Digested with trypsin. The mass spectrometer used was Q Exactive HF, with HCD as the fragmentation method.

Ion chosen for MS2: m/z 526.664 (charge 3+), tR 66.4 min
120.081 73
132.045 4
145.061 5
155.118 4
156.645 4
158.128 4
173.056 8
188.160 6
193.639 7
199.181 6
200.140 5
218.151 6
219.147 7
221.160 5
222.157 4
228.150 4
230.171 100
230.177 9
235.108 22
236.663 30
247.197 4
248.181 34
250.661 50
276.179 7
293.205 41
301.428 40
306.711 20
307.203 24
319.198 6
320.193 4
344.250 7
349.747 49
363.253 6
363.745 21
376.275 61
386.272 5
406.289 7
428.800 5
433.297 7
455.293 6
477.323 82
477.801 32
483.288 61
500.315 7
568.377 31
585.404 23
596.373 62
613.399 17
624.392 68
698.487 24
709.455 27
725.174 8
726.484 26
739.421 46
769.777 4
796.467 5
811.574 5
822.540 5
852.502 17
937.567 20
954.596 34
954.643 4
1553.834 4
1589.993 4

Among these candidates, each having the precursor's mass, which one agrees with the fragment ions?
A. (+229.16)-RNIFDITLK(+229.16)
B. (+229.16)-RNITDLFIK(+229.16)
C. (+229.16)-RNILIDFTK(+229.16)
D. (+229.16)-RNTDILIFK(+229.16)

(+229.16)-RNILIDFTK(+229.16), listed as C.

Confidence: confident
Interpreted peaks:
230.17,cleaved tag
477.32,y2+
120.08,F immonium
624.39,y3+
596.37,b3-NH3+
376.28,y1+
250.66,b2++
739.42,y4+
954.60,b6+
477.80,b6++
709.46,b4-NH3+
726.48,b4+
698.49,a4+
307.20,b3++
585.40,a3+
363.75,b4++
937.57,b6-NH3+
852.50,y5+
613.40,b3+
193.64,b1++
500.32,b2+
822.54,b5-NH3+
386.27,b1+